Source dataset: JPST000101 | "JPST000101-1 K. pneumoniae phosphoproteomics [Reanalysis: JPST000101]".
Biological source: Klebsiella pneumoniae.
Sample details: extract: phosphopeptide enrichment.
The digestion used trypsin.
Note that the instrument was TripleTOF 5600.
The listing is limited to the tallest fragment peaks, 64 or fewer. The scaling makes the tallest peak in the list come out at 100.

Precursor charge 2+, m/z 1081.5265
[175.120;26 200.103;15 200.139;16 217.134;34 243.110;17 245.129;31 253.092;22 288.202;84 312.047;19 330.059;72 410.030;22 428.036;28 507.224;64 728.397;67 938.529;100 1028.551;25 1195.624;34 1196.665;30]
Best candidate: LSPFFDEMGAEPLPVEDIR 90%
Mods: none; Molecular formula: C98H148N22O31S; Calculated monoisotopic mass: 2161.0402 Da; Bonds covered: 5 of 18; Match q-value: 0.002; Precursor neutral mass: 2161.038 Da; Order not fixed by the main ion series: L1-M8, G9-E11, P12-L13, P14-D17
Fragment ions:
y1 +R 175.12
y2 +I 288.20
y6 728.40
y8 +PL 938.53
y11 +GAE 1195.62
internal-PF-CO 217.13
internal-PF 245.13
internal-PFFD 507.22